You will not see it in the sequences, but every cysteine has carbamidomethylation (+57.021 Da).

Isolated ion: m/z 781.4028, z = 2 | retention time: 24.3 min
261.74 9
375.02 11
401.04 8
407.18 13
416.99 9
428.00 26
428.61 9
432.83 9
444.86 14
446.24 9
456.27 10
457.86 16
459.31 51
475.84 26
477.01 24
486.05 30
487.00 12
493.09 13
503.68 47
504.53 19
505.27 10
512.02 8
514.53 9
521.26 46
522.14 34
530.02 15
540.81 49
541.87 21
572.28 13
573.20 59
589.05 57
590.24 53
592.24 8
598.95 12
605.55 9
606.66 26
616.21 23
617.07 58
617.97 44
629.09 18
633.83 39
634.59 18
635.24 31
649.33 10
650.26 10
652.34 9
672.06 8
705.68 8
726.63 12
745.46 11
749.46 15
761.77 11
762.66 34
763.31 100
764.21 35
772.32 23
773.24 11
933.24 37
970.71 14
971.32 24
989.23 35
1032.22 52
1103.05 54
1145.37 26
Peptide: SDTIIVCTVNPNTK
Certainty: confident, 99%
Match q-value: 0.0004
Protein's organism: Trichococcus patagoniensis
Precursor neutral mass: 1560.791 Da
Order not shown by the fragments: S1-I4, C7-T8, P11-K14
Annotation: 416.99 = b4 | 459.31 = y4 | 512.02 = b5-H2O | 530.02 = b5 | 573.20 = y5 | 629.09 = b6 | 672.06 = y6 | 772.32 = prec-H2O²⁺ | 933.24 = y8 | 971.32 = b9-H2O | 989.23 = b9 | 1032.22 = y9 | 1145.37 = y10

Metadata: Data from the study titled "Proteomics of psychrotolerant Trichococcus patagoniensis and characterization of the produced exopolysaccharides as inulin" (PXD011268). This sample is of Trichococcus patagoniensis origin. Sample details: strain: DSM 18806T; material: cells; treatment: growth at 0 °C; extract: French press lysate, in-gel tryptic digest; fraction: gel slice b. Digest: trypsin. These are CID spectra acquired on LTQ Orbitrap. The fragment scans are low resolution (about ±0.5 m/z).